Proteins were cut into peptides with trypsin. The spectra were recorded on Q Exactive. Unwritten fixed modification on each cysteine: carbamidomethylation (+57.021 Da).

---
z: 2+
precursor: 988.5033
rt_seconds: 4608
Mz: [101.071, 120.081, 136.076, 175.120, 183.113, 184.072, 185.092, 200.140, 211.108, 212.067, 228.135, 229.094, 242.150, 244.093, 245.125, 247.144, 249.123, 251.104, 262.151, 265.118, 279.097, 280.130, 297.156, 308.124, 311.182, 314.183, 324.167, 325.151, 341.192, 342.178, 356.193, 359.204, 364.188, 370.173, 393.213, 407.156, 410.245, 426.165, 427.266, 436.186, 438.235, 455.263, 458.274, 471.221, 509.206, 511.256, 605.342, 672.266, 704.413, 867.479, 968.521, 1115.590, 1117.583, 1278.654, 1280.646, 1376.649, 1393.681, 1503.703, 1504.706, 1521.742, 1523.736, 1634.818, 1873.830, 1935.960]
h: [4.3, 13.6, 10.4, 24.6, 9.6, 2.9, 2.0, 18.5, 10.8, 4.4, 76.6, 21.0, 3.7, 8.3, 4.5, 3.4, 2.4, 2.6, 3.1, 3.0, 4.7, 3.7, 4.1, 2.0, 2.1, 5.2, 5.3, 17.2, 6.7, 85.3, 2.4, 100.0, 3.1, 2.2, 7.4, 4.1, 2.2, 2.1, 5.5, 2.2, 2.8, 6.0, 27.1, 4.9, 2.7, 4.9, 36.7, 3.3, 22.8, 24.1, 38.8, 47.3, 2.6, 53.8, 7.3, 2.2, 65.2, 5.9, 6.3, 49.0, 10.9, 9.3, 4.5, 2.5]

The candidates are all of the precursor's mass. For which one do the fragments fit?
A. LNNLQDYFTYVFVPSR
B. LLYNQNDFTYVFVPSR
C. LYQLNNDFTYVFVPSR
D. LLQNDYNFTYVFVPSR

(A)
Matched b and y ions: 16 for A, 9 for B, 9 for C and 9 for D.

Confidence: firm
Peak annotations:
101.071  Imm-Q
120.081  Imm-F
136.076  Imm-Y
175.120  y1
185.092  PS internal
200.140  a2
211.108  b2-NH3
228.135  b2
229.094  NN internal
242.150  LQ internal
244.093  QD internal
245.125  y2-NH3
247.144  VF internal
249.123  FT internal
251.104  DY-CO internal
262.151  y2
265.118  TY internal
279.097  DY internal
314.183  a3
324.167  b3-H2O
325.151  b3-NH3
341.192  y3-H2O
342.178  b3
356.193  NLQ internal
359.204  y3
364.188  TYV internal
407.156  QDY internal
426.165  DYF internal
427.266  a4
438.235  b4-NH3
455.263  b4
458.274  y4
471.221  NLQD internal
511.256  FTYV internal
605.342  y5
704.413  y6
867.479  y7
968.521  y8
1115.590  y9
1278.654  y10
1376.649  y11-NH3
1393.681  y11
1504.706  y12-NH3
1521.742  y12
1634.818  y13